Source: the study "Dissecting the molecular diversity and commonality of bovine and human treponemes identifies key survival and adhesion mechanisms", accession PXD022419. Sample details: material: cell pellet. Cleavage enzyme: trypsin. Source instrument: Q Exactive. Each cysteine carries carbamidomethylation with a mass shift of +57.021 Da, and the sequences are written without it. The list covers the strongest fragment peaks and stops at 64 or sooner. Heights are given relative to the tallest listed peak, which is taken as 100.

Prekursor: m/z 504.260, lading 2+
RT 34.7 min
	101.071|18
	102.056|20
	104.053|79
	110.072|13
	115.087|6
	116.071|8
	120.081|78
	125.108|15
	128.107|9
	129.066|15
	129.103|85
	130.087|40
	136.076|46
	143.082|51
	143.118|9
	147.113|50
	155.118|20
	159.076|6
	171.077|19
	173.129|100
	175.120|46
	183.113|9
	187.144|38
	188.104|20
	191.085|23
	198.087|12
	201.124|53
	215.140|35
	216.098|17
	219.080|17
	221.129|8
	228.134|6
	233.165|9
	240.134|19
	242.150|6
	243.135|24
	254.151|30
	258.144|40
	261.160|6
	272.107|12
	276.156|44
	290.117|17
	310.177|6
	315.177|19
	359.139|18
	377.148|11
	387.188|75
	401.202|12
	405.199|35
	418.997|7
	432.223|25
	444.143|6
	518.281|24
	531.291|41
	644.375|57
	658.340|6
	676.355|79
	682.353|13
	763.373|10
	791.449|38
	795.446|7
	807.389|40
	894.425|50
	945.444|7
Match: LSMGTIEEK
Certainty: 0.99
Modifications: none | Monoisotopic mass: 1006.5005 Da | Share of listed intensity explained: 58% | Bonds covered: 7 of 8 | Protein: ABC transporter ATP-binding protein (HMPREF9195_02167, A0AA87NNT2) | Residues the ladder does not order: G4-T5
Ion assignments:
* 147.11 = y1
* 276.16 = y2
* 405.20 = y3
* 518.28 = y4
* 676.36 = y6
* 807.39 = y7
* 894.43 = y8
* 201.12 = b2
* 129.10 = y1-18
* 130.09 = y1-17
* 258.14 = y2-18
* 387.19 = y3-18
* 658.34 = y6-18
* 183.11 = b2-18
* 173.13 = a2
* 159.08 = internal-GT
* 187.14 = internal-TI-28
* 191.09 = internal-SM-28
* 215.14 = internal-TI
* 219.08 = internal-SM
* 243.14 = internal-IE
* 272.11 = internal-MGT-18
* 290.12 = internal-MGT
* 377.15 = internal-SMGT
* 401.20 = internal-GTIE
* 102.06 = imm(E)
* 104.05 = imm(M)